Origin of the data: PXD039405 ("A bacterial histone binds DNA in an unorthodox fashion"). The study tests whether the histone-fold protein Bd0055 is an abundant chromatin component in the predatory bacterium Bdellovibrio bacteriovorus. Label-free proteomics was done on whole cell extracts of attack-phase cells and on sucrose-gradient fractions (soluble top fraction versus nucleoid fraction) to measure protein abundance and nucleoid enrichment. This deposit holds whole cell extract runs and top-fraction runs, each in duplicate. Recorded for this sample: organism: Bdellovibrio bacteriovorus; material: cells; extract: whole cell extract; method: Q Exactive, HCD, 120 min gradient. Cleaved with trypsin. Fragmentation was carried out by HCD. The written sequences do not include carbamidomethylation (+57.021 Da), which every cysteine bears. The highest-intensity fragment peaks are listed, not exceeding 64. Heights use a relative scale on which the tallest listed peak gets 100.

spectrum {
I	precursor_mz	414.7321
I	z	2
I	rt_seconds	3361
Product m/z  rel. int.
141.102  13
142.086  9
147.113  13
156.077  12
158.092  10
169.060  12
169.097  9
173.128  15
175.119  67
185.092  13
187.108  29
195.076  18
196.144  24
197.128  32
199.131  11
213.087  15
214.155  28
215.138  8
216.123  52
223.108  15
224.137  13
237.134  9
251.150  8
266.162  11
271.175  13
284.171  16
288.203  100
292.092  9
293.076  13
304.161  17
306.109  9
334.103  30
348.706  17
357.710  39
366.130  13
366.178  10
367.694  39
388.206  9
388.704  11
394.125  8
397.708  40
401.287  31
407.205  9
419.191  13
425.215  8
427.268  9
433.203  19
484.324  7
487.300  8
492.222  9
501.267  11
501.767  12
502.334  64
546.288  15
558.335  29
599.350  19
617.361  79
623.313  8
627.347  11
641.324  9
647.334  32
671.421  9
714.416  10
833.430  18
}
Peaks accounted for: y1 175.119, y2 288.203, y3 401.287, y4 502.334, y5 617.361, y6 714.416, y6++ 357.710, y1-NH3 158.092, y2-NH3 271.175, y4-H2O 484.324, y5-H2O 599.350, y6-H2O++ 348.706, b2-NH3 195.076
Peptide: NPDTILR
Assignment confidence: 0.99
Also possible: none found
PTMs: none
Molecular formula: C35H61N11O12
Monoisotopic mass: 827.4501 Da
Bond coverage: 6 of 6
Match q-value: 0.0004
Order not fixed by the main ion series: none